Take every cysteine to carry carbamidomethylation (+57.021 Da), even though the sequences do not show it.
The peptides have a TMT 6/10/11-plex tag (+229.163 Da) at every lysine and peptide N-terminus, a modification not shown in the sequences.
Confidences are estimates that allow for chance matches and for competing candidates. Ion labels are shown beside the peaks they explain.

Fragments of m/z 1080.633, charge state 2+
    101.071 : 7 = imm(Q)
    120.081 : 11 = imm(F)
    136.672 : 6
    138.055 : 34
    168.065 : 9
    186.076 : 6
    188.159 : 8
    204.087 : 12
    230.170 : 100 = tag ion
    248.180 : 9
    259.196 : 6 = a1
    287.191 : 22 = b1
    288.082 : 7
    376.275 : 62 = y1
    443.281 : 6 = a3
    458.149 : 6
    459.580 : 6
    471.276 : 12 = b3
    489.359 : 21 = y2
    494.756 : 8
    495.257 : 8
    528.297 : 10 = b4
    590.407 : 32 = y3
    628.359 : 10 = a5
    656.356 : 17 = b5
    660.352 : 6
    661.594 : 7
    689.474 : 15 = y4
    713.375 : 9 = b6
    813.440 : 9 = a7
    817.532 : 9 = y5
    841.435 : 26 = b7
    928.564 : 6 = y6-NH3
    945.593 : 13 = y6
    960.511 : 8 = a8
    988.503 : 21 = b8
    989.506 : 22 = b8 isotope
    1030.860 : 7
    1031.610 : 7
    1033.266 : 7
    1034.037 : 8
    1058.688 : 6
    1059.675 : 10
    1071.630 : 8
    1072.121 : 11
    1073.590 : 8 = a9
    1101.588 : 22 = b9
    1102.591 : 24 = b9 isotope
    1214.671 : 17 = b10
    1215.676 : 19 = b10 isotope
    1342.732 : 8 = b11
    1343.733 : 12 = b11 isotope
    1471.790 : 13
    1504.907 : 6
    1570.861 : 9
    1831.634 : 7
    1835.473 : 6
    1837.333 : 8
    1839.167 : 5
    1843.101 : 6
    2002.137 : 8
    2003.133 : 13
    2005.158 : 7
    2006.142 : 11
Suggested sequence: GPSGQGQFLIQQVTLK isolated at M+1 [0.90]
Calculated mass: 2158.2516 Da

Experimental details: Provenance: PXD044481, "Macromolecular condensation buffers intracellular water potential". Sample from Mus musculus. Recorded for this sample: material: primary lung fibroblasts; tmt channels: control, hypoosmotic, hyperosmotic, low temperature, high temperature (duplicates) mixed in one run. For digestion, trypsin was used. Fragmentation was carried out by HCD, with Q Exactive as the instrument.